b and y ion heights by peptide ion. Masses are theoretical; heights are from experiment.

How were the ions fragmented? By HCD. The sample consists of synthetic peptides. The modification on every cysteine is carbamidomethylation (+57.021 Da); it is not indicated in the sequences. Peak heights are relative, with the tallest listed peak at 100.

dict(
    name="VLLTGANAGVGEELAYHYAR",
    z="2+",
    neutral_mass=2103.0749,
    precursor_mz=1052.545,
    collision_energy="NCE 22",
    mz=np.array([175.12, 213.16, 246.16, 326.24, 409.22, 427.29, 546.28, 555.35, 669.39, 709.34, 740.43, 775.37, 780.38, 797.45, 810.89, 839.40, 889.93, 893.46, 896.52, 946.47, 1003.01, 1082.58, 1151.55, 1208.57, 1324.71, 1364.66, 1395.75, 1435.70, 1549.74, 1620.78, 1677.80, 1695.87, 1778.85]),
    intensity=np.array([10, 12, 13, 4, 27, 5, 52, 13, 12, 34, 33, 13, 28, 6, 6, 27, 78, 14, 26, 100, 11, 6, 5, 98, 6, 72, 13, 30, 34, 11, 23, 16, 14]),
    label=["y1", "b2", "y2", "b3", "y3", "b4", "y4", "b6", "b7", "y5", "b8", "y14++", "y6", "b9", "y15++", "y16++", "y17++", "y7", "b10", "y18++", "y19++", "b12", "y9", "y10", "b14", "y12", "b15", "y13", "y14", "y15", "y16", "b17", "y17"]
)

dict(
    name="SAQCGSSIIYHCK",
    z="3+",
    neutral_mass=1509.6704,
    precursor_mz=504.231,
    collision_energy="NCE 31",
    mz=np.array([147.11, 159.08, 222.60, 287.14, 304.14, 307.14, 360.68, 417.22, 444.20, 447.17, 460.74, 532.76, 607.27, 612.78, 676.81, 678.25, 720.35, 791.34, 833.43, 920.47, 1007.50, 1064.52, 1224.55]),
    intensity=np.array([11, 45, 2, 10, 6, 47, 19, 7, 48, 2, 12, 48, 100, 72, 16, 3, 86, 2, 20, 24, 11, 20, 2]),
    label=["y1", "b2", "y3++", "b3", "y4++", "y2", "y5++", "y6++", "y3", "b4", "y7++", "y9++", "y4", "y10++", "y11++", "b7", "y5", "b8", "y6", "y7", "y8", "y9", "y10"]
)

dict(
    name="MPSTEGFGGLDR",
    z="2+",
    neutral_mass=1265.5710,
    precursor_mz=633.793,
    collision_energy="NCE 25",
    mz=np.array([175.12, 229.10, 290.15, 316.13, 417.18, 460.25, 517.27, 519.75, 546.22, 568.27, 603.24, 664.34, 721.36, 750.31, 850.41, 951.45, 1038.49, 1092.47, 1135.54]),
    intensity=np.array([5, 9, 1, 7, 3, 2, 12, 5, 9, 100, 1, 7, 29, 2, 16, 16, 31, 3, 20]),
    label=["y1", "b2", "y2", "b3", "b4", "y4", "y5", "y10++", "b5", "y11++", "b6", "y6", "y7", "b7", "y8", "y9", "y10", "b11", "y11"]
)

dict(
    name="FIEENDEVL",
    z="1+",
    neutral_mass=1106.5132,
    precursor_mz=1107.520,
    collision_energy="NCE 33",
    mz=np.array([132.10, 231.17, 261.16, 390.20, 519.24, 633.29, 748.31, 877.36]),
    intensity=np.array([5, 4, 100, 60, 30, 10, 27, 10]),
    label=["y1", "y2", "b2", "b3", "b4", "b5", "b6", "b7"]
)

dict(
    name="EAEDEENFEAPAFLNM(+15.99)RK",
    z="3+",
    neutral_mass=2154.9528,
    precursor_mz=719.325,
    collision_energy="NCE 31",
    mz=np.array([147.11, 201.09, 282.65, 303.21, 330.13, 339.19, 412.73, 445.16, 448.24, 450.25, 496.77, 532.29, 564.29, 574.20, 596.81, 670.34, 677.38, 703.24, 727.37, 791.89, 817.28, 824.44, 856.41, 895.48, 913.92, 964.35, 978.44, 992.53, 1063.57, 1192.61, 1339.68]),
    intensity=np.array([2, 36, 2, 3, 6, 2, 11, 8, 6, 2, 100, 55, 21, 8, 35, 39, 20, 2, 44, 39, 5, 20, 19, 13, 30, 5, 18, 100, 32, 14, 3]),
    label=["y1", "b2", "y4++", "y2", "b3", "y5++", "y6++", "b4", "y7++", "y3", "y8++", "y9++", "y4", "b5", "y10++", "y11++", "y5", "b6", "y12++", "y13++", "b7", "y6", "y14++", "y7", "y15++", "b8", "y16++", "y8", "y9", "y10", "y11"]
)

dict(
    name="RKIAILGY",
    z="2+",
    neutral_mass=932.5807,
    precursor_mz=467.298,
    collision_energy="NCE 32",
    mz=np.array([182.08, 239.10, 285.20, 291.71, 348.25, 352.19, 376.76, 398.29, 469.32, 582.41, 695.49, 752.51]),
    intensity=np.array([67, 65, 3, 20, 5, 10, 3, 7, 25, 100, 50, 31]),
    label=["y1", "y2", "b2", "b5++", "b6++", "y3", "b7++", "b3", "b4", "b5", "b6", "b7"]
)

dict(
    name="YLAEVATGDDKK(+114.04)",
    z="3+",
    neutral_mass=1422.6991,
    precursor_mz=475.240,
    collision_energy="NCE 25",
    mz=np.array([261.16, 277.15, 310.16, 348.19, 389.19, 389.25, 424.71, 477.23, 574.28, 576.30, 619.30, 647.34, 676.33, 777.37, 848.41, 947.48]),
    intensity=np.array([21, 54, 13, 13, 32, 14, 15, 13, 32, 28, 47, 26, 100, 93, 64, 24]),
    label=["y1", "b2", "y4++", "b3", "y6++", "y2", "y7++", "b4", "y10++", "b5", "y4", "b6", "y5", "y6", "y7", "y8"]
)